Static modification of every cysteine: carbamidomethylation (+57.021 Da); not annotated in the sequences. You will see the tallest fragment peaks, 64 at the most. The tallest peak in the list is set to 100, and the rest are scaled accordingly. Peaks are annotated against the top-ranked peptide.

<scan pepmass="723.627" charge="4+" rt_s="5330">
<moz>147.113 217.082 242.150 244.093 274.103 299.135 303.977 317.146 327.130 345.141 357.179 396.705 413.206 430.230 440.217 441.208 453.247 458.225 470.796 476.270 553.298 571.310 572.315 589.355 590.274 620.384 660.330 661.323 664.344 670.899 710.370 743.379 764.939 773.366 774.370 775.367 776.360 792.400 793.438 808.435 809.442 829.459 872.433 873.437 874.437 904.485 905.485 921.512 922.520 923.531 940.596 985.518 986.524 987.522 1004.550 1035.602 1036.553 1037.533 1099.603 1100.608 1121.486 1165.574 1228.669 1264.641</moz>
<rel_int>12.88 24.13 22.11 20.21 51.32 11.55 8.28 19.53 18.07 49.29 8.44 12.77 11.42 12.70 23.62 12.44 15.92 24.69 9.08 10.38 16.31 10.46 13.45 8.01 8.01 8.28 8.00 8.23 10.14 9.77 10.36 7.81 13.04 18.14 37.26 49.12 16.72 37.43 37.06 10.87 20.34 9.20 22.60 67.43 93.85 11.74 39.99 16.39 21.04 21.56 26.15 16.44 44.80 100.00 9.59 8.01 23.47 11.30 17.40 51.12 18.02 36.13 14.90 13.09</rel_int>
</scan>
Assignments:
147.113 y1
940.596 y9
470.796 y9^2+
620.384 y12^2+
670.899 y13^2+
764.939 y15^2+
829.459 y16^2+
553.298 y16^3+
1121.486 b10
776.360 b14^2+
1036.553 y20-18^2+
Best hit: TFSHELSDFGLESTTGEIPVVAVRTAK
Match confidence: 90%
Calculated monoisotopic mass: 2890.4713 Da | From protein: Protein disulfide-isomerase A3 (PDIA3, P38657) | Neutral mass: 2890.479 Da
Probable second peptide in the scan: LHDINAQLVEDQGFLDTLK/3 at m/z 723.71, with y4 476.270, y5 589.355, b6 664.344, b7 792.400, b8 905.485, b9 1004.550, y10 1165.574, y11 1264.641

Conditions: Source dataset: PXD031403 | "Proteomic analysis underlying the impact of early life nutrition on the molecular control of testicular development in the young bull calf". Source organism: Bos taurus. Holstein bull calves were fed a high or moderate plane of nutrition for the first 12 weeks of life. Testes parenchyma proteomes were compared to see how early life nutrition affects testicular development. Recorded for this sample: material: testes parenchyma. Digest: trypsin. Fragmentation by HCD; spectra measured on Q Exactive.